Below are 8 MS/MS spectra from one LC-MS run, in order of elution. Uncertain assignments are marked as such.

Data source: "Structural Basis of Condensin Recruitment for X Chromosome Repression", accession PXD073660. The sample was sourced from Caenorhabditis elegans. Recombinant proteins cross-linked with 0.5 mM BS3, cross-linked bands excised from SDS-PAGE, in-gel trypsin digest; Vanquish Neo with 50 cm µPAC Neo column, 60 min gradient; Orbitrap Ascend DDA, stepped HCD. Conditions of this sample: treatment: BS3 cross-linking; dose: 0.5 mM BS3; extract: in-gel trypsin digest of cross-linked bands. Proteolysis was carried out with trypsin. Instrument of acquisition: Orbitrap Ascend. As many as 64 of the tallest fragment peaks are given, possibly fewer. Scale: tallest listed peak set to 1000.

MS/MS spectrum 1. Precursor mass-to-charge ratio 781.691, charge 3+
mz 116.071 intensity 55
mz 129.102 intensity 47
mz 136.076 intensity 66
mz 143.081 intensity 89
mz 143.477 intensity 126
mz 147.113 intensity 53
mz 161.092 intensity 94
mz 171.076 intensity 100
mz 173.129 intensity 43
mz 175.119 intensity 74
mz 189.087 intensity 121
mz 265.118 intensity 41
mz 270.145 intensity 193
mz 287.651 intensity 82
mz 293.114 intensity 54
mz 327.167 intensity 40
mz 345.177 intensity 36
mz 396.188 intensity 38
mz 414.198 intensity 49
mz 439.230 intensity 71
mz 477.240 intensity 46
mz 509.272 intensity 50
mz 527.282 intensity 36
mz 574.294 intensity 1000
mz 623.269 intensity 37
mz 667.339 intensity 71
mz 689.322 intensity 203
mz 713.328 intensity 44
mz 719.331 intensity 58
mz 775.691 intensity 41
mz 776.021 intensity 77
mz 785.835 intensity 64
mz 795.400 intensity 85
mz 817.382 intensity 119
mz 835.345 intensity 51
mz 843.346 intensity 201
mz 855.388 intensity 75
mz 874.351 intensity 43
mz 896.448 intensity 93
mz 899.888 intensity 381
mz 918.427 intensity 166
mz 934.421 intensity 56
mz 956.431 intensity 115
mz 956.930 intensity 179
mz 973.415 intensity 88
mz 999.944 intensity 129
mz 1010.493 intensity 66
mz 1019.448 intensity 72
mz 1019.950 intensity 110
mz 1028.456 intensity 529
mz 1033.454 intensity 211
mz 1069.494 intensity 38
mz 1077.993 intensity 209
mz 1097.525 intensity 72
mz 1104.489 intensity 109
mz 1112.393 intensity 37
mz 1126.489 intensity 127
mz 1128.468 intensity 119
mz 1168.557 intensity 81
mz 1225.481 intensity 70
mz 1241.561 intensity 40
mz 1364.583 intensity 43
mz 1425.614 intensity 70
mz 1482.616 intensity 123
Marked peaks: 161.092 is a2, 171.076 is b2-H2O, 175.119 is y1, 189.087 is b2, 265.118 is int(E(na)L), 270.145 is b3-H2O, 287.651 is y5++, 327.167 is b4-H2O, 345.177 is b4, 414.198 is b5-H2O, 477.240 is y4, 527.282 is b6-H2O, 574.294 is y5, 689.322 is y6, 775.691 is precursor-H2O+++, 776.021 is precursor-NH3+++, 785.835 is y14++, 817.382 is y7, 843.346 is y15++, 899.888 is y16++, 918.427 is y8, 956.431 is y17++, 956.930 is y17++ isotope, 999.944 is y18++, 1019.448 is y19-H2O++, 1019.950 is y19-NH3++, 1028.456 is y19++, 1033.454 is y9, 1077.993 is y20++, 1104.489 is y10, 1126.489 is b11
Best candidate: STVGSILDDSELADTQDPSTNR and a sodium ion in place of a proton (+21.982 Da), position not fixed by the fragments
Posterior probability: 90%
Also possible: -

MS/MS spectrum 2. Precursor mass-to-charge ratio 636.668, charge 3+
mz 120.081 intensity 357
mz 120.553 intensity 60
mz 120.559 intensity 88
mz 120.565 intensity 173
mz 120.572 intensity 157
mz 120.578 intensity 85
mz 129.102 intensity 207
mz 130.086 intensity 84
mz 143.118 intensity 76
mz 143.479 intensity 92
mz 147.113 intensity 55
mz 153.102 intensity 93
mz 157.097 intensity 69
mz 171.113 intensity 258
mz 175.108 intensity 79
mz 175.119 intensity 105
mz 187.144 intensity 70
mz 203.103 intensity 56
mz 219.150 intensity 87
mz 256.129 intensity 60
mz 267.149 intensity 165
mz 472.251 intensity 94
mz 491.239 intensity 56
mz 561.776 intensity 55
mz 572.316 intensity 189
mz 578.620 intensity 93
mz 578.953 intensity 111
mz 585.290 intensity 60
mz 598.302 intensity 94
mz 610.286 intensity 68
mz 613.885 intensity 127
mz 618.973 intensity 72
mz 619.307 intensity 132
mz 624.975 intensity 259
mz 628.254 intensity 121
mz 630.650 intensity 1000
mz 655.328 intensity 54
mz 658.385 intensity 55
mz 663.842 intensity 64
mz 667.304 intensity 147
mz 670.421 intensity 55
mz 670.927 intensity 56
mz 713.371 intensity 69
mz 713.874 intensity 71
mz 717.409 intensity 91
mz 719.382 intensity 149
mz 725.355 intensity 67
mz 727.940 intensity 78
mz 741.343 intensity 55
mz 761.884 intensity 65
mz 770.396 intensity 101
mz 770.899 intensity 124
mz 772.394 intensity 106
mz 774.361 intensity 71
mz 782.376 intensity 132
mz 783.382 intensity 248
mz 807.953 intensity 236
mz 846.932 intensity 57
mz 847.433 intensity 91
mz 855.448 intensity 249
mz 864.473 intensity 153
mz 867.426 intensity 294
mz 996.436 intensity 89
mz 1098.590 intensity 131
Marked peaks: 120.081 is imm. F, 171.113 is a2, 175.119 is y1, 256.129 is b3, 491.239 is y4, 598.302 is y10-NH3++, 655.328 is y11-NH3++, 663.842 is y11++, 713.371 is y12++, 713.874 is y12++ isotope, 717.409 is y6, 761.884 is y13-NH3++, 770.396 is y13++, 770.899 is y13++ isotope, 846.932 is y15-NH3++, 847.433 is y15-NH3++ isotope, 855.448 is y15++, 864.473 is y7, 1098.590 is y9
Best candidate: (ac)-GVGLNVNNPHFLIMQGR
Posterior probability: 80%
Also possible: -

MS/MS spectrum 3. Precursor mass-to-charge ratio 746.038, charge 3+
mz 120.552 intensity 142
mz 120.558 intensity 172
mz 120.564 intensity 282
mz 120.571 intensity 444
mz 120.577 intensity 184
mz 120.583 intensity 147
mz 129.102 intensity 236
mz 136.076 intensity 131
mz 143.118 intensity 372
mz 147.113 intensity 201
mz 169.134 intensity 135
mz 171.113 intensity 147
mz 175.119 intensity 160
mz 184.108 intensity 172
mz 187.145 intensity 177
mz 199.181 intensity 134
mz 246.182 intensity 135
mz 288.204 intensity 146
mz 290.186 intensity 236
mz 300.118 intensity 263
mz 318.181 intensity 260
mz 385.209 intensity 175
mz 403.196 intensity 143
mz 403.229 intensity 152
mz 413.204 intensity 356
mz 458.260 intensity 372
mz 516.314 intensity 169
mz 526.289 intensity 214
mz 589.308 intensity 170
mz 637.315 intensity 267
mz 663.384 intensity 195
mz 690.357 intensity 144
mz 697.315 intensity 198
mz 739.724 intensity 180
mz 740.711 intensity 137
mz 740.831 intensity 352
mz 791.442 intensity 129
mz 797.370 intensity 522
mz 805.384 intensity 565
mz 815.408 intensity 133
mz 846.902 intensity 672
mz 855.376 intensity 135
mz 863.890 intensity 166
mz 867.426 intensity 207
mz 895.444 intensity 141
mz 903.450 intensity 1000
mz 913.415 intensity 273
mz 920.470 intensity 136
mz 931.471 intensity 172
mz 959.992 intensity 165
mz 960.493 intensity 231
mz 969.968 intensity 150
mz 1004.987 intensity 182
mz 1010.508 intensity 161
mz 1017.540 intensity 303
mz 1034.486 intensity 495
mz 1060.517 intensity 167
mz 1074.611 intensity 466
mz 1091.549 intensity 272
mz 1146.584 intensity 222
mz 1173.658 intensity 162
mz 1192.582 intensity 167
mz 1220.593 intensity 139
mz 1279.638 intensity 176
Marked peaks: 175.119 is y1, 300.118 is b3-H2O, 413.204 is b4-H2O, 526.289 is b5-H2O, 697.315 is y11++, 740.831 is y12++, 797.370 is y13++, 846.902 is y14++, 903.450 is y15++, 959.992 is y16++, 960.493 is y16++ isotope, 1010.508 is y17++
Best candidate: ESTILVLSHLM(diox)SNDM(ox)IQTR
Posterior probability: 40%
Also possible: -

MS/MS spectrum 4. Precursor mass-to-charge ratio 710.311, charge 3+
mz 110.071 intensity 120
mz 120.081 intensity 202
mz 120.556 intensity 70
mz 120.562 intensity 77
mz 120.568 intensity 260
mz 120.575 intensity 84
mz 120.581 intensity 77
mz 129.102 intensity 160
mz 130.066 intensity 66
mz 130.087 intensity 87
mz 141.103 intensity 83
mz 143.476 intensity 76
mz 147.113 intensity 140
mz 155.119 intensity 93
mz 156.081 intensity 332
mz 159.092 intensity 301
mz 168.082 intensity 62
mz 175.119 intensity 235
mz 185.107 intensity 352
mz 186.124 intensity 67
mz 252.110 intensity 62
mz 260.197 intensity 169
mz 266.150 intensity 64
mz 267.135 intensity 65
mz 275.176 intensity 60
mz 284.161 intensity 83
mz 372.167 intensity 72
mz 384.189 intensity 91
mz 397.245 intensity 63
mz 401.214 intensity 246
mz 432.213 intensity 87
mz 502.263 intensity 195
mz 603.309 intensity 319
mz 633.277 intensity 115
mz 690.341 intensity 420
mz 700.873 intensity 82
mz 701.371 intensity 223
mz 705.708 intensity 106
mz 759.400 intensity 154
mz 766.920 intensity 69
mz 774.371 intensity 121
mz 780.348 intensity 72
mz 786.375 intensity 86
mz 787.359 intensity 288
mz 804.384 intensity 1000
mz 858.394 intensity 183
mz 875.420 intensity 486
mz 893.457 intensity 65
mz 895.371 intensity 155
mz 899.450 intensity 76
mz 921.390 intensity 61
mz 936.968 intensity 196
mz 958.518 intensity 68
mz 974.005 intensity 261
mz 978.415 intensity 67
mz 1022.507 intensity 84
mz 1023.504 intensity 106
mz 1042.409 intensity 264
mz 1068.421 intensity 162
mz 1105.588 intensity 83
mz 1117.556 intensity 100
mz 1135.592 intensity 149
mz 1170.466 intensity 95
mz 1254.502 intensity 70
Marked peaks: none
Best candidate: no reliable match

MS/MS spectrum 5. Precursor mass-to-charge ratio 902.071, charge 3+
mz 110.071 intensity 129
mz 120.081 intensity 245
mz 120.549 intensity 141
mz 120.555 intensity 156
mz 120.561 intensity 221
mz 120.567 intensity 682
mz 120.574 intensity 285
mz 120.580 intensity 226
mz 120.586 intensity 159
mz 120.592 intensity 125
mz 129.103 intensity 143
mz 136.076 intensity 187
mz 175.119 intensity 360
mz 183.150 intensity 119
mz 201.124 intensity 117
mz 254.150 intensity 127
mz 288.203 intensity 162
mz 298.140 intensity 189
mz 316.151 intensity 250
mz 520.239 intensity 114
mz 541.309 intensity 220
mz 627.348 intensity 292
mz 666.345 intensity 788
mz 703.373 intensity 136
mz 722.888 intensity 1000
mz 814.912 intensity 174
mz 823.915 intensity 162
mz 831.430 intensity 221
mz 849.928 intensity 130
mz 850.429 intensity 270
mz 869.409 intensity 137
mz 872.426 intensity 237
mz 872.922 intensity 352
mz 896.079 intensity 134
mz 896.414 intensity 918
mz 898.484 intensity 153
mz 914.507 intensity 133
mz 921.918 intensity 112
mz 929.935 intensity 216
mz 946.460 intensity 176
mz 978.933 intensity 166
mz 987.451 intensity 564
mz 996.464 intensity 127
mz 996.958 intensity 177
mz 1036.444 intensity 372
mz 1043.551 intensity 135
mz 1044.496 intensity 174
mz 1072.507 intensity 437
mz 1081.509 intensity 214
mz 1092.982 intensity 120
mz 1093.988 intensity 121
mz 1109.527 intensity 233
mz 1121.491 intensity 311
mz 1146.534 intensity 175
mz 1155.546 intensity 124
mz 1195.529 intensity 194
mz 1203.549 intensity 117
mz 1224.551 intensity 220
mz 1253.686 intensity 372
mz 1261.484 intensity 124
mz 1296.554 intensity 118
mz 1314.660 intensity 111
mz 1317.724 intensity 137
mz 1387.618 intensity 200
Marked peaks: 120.081 is imm. F, 175.119 is y1, 201.124 is b2, 298.140 is b3-H2O, 316.151 is b3, 520.239 is b5, 541.309 is y5, 666.345 is y11++, 722.888 is y12++, 814.912 is y14-H3PO4++, 869.409 is precursor-H3PO4+++, 872.426 is y15-H3PO4++, 872.922 is y15-H3PO4++ isotope, 929.935 is y16-H3PO4++, 978.933 is y16++, 987.451 is y17-H3PO4++, 1036.444 is y17++, 1072.507 is y19-H3PO4++, 1092.982 is y18++, 1121.491 is y19++, 1203.549 is y21-H3PO4++, 1314.660 is y11-NH3
Best candidate: LSDFGLDDDS(ph)DLPEFNRFPPATR
Posterior probability: 95%
Also possible: -
Calculated monoisotopic mass: 2703.1854 Da

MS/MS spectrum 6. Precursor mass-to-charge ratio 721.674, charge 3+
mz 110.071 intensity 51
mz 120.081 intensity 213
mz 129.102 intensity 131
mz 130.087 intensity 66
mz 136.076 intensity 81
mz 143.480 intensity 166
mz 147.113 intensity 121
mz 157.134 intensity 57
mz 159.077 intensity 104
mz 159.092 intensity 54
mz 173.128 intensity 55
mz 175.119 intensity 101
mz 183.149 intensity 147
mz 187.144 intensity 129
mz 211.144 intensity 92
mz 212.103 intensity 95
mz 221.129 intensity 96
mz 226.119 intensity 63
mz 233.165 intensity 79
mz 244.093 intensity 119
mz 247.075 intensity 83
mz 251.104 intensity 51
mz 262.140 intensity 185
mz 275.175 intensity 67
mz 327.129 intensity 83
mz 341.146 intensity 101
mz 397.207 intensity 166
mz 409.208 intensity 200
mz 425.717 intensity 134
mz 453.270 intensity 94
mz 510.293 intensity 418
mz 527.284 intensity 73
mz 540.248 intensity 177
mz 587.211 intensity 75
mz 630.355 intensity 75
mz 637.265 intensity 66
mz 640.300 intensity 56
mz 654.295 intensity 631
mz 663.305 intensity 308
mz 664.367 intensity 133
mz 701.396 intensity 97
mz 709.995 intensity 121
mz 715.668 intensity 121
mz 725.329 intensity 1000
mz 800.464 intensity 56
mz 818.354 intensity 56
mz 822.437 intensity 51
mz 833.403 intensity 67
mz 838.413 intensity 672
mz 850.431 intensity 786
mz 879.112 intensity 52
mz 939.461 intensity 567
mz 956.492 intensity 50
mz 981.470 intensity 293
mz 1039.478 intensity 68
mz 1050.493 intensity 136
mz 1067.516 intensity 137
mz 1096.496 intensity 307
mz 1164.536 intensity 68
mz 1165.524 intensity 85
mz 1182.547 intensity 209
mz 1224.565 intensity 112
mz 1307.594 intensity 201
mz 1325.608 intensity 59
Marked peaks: 120.081 is imm. F, 129.102 is y1-H2O, 130.087 is y1-NH3, 147.113 is y1, 183.149 is a2, 211.144 is b2, 212.103 is int(PN), 244.093 is int(DQ), 247.075 is int(MD), 262.140 is y2, 341.146 is int(EPN), 409.208 is y3, 453.270 is b4, 540.248 is y4, 637.265 is y5-NH3, 654.295 is y5, 664.367 is b6, 715.668 is precursor-H2O+++, 725.329 is y6, 822.437 is a7, 833.403 is b7-NH3, 838.413 is y7, 850.431 is b7, 939.461 is y8, 981.470 is b8, 1050.493 is y9-NH3, 1067.516 is y9, 1096.496 is b9, 1164.536 is y10-H2O, 1165.524 is y10-NH3, 1182.547 is y10, 1224.565 is b10, 1307.594 is b11-H2O, 1325.608 is b11
Best candidate: LPIEPNE(cam)MDQTLANMFDK
Posterior probability: 55%
Also possible: LPIE(cam)PNEMDQTLANMFDK (15%)
Positional isomers that this scan does not fully resolve.

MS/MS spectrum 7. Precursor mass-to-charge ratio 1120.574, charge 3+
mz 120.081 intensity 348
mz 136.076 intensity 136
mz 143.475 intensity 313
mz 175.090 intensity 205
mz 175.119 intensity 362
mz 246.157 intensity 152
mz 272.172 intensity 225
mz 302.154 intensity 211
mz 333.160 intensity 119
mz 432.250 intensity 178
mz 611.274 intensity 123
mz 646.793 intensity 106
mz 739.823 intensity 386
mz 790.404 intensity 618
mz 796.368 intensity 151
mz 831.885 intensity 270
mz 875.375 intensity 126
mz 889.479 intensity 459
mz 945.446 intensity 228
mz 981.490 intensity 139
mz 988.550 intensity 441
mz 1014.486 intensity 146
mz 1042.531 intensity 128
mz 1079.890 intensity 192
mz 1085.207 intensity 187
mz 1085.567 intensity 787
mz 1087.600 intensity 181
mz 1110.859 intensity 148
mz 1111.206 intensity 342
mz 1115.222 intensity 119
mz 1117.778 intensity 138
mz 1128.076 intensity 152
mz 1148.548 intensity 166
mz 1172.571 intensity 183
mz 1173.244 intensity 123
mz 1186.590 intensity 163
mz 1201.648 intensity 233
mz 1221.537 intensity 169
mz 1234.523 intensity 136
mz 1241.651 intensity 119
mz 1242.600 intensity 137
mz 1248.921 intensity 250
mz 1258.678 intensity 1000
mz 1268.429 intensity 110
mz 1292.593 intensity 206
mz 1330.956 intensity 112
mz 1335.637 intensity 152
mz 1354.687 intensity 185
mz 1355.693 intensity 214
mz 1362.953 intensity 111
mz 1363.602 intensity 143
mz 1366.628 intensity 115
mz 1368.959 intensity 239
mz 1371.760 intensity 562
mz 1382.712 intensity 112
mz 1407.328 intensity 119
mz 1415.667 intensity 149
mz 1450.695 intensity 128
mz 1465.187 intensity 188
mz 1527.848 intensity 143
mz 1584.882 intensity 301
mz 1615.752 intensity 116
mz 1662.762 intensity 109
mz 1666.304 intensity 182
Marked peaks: 120.081 is imm. F, 175.119 is y1, 246.157 is y2, 333.160 is b2, 611.274 is b10++, 646.793 is b11++, 739.823 is b13++, 790.404 is y7, 796.368 is b14++, 831.885 is b15++, 889.479 is y8, 945.446 is b18++, 988.550 is y9, 1042.531 is b20-H2O++, 1087.600 is y10, 1186.590 is b23++, 1201.648 is y11, 1221.537 is b10, 1241.651 is y12-NH3, 1258.678 is y12, 1292.593 is b11, 1363.602 is b12, 1371.760 is y13, 1527.848 is y15, 1584.882 is y16, 1662.762 is b15
Best candidate: M(ox)K(cam)PGC(cam)EQFAVAADIALGGVLGNVVVSTQDIAR
Posterior probability: 65%
Also possible: (cam)-M(ox)KPGC(cam)EQFAVAADIALGGVLGNVVVSTQDIAR (5%)
Positional isomers that this scan does not fully resolve.

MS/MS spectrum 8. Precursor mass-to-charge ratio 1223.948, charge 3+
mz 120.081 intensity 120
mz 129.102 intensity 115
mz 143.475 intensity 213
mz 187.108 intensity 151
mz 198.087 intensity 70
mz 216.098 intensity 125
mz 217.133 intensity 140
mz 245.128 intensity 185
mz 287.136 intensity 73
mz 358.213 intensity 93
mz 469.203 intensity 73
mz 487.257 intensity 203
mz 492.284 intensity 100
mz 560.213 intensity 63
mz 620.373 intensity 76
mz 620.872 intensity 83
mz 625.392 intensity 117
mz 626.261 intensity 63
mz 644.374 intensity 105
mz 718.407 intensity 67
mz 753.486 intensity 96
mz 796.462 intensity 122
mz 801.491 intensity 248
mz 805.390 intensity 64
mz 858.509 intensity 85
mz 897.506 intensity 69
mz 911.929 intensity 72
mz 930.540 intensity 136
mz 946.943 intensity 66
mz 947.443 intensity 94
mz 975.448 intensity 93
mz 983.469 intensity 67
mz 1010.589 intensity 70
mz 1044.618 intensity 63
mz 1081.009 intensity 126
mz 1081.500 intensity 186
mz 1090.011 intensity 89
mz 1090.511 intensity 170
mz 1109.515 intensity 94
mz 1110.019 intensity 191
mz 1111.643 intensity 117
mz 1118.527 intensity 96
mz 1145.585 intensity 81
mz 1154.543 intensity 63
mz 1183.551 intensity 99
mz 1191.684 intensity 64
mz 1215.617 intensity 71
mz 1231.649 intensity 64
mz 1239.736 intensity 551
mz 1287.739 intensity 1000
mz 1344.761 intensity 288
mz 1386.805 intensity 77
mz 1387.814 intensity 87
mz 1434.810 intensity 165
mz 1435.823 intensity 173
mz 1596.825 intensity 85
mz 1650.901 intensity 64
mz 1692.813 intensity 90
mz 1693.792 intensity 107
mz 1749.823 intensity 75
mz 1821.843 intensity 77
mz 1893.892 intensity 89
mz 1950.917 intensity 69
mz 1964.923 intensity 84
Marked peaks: none
Best candidate: not identified